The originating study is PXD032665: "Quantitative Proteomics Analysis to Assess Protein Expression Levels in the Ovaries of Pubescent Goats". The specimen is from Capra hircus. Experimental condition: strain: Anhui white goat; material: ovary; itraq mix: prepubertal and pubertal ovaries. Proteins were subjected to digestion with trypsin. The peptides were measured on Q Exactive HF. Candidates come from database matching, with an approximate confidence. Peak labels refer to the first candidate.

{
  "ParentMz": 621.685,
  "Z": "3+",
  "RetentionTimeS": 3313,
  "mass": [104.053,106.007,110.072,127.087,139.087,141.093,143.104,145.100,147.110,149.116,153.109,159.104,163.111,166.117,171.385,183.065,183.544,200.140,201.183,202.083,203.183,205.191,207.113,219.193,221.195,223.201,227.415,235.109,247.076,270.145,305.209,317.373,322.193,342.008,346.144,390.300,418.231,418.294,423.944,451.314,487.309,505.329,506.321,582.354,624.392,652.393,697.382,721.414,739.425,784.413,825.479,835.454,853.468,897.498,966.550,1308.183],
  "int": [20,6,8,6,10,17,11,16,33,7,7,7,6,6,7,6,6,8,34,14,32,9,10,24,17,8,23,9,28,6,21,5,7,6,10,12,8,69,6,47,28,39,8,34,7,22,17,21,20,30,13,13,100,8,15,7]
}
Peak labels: 451.314 (y1+); 582.354 (y2+); 697.382 (y3+); 784.413 (y4+); 897.498 (y5+); 418.294 (b1+); 505.329 (b2+); 652.393 (b3+); 739.425 (b4+); 853.468 (b5+); 966.550 (b6+); 721.414 (b4-H2O+); 835.454 (b5-H2O+); 390.300 (a1+); 202.083 (internal SN); 104.053 (immonium M); 305.209 (intact tag)
ID: (itraq8)-ISFSNIISDMK(itraq8) (confidence 99%)
Modified residues: an iTRAQ 8-plex tag on the N-terminus and an iTRAQ 8-plex tag on K11
Molecular formula: C69[13C]14H139N19[15N]2O24S
Theoretical neutral mass: 1862.0433 Da
Explained intensity: 51%
Bonds covered: 10 of 10
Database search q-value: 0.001
Precursor neutral mass: 1862.033 Da